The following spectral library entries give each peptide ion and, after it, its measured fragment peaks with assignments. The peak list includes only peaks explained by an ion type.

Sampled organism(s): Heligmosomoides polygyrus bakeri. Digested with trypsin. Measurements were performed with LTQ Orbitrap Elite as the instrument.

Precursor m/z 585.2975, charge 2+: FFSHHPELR
110.071:17 <immonium H>
120.080:37 <immonium F>
175.119:11 <y1>
197.103:6 <SH-CO internal>
225.099:9 <SH internal>
267.149:23 <a2>
271.176:2 <y2-NH3>
275.124:5 <HH internal>
288.203:29 <y2>
295.144:10 <b2>
326.181:11 <y5^2>
344.144:3 <SHH-H2O internal>
362.157:7 <SHH internal>
364.164:2 <b3-H2O>
372.167:3 <FSH internal>
382.178:2 <b3>
394.712:28 <y6^2>
417.246:3 <y3>
429.222:4 <y7-H2O^2>
438.228:36 <y7^2>
491.241:12 <a4>
501.225:6 <b4-H2O>
502.760:3 <y8-H2O^2>
511.762:24 <y8^2>
514.299:100 <y4>
519.236:12 <b4>
576.292:12 <parent-H2O^2>
628.300:21 <a5>
651.358:64 <y5>
656.295:17 <b5>
788.417:16 <y6>
857.435:4 <y7-H2O>
875.449:35 <y7>
882.392:8 <b7>
1022.512:5 <y8>
Chance of being right: 0.99